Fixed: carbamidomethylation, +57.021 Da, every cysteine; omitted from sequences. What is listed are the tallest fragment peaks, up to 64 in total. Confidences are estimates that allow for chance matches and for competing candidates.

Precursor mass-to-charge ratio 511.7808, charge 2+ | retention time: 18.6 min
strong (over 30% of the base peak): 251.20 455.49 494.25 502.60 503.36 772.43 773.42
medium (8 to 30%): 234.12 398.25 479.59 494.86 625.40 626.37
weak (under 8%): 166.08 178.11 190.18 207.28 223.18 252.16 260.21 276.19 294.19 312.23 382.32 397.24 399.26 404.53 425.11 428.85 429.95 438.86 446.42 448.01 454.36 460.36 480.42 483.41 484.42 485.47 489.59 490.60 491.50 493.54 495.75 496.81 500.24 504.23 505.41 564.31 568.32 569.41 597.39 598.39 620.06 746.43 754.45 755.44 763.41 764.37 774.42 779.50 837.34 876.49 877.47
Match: LHFGNGHLK (high, 99%)
Mods: none | Elemental formula: C47H71N15O11 | Observed mass: 1021.547 Da
Labelled peaks: 772.43: y7 | 502.60: precursor-H2O 2+ | 251.20: b2 | 455.49: y8 2+ | 773.42: y7 isotope | 625.40: y6 | 398.25: b3 | 234.12: b2-NH3 | 626.37: b6 | 876.49: b8 | 763.41: b7 | 223.18: a2 | 754.45: y7-H2O | 399.26: b3 isotope | 746.43: b7-NH3 | 877.47: b8 isotope | 454.36: y4 | 764.37: b7 isotope | 260.21: y2

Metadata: Recorded with CID fragmentation (instrument: Orbitrap Fusion ETD). MS2 resolution: low (0.5 m/z tolerance). These are synthetic peptides, not a digest.